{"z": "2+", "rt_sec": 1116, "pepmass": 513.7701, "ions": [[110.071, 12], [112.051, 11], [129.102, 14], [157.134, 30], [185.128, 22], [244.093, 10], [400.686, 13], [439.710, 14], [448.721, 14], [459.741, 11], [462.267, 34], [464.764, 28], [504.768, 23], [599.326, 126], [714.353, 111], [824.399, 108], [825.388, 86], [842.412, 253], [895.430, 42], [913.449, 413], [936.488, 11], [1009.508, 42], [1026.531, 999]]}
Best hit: IAQDHRSSL
Conf.: high, 99%
Modified residues: none | Cleavages seen: 6 of 8 | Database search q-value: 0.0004 | Protein match: Rho guanine nucleotide exchange factor 10 (ARHGEF10, O15013)
Matched peaks: 110.071 [imm H], 157.134 [a2], 185.128 [b2], 244.093 [internal QD], 439.710 [b8-NH3^2], 462.267 [y4], 504.768 [precursor-H2O^2], 599.326 [y5], 714.353 [y6], 824.399 [y7-H2O], 825.388 [y7-NH3], 842.412 [y7], 895.430 [b8], 913.449 [y8], 1026.531 [precursor]

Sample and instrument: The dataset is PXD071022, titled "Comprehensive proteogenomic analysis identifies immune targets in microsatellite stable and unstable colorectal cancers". Source organism: Homo sapiens. Sample conditions: material: primary tumor tissue (colon); clinical group: mucinous adenocarcinoma; extract: HLA class I peptides (W6/32 immunoprecipitation). These are peptides measured without any protease digest. Tandem mass spectra were obtained on Orbitrap Ascend.